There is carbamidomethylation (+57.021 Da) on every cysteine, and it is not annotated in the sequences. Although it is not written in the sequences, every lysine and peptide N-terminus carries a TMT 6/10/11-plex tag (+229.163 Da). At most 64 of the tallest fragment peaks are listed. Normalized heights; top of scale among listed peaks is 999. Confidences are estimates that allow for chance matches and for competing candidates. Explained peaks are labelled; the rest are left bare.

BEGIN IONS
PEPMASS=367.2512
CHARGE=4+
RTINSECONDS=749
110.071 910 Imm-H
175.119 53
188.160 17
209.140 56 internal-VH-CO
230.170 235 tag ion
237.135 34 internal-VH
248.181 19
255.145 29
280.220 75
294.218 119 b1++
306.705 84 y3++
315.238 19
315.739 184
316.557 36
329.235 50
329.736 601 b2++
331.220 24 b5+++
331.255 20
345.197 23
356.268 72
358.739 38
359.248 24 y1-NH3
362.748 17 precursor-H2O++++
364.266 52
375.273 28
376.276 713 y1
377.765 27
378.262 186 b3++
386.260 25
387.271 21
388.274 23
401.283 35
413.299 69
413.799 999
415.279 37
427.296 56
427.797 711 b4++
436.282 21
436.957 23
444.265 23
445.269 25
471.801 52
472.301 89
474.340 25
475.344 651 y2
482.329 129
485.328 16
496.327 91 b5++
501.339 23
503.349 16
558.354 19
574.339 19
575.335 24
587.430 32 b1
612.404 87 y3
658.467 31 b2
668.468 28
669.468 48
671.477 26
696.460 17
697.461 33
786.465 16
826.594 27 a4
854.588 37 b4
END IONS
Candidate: KAPVHVK
Estimated confidence: near certain
Mods: only the fixed ones; Calculated mass: 1464.9749 Da; Precursor error: +0.5 ppm; Matched intensity: 64%; Bonds covered: 6 of 6; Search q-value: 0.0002; From protein: Bifunctional glutamate/proline--tRNA ligase (EPRS1, P07814); Location: 142-148; Order not shown by the fragments: none

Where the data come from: The analysed material came from Homo sapiens. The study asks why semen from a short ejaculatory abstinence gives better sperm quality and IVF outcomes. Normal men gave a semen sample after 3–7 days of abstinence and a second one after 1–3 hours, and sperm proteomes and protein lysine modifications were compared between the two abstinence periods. Proteolytic enzyme: trypsin. Fragmentation was carried out by HCD, with Orbitrap Fusion as the instrument.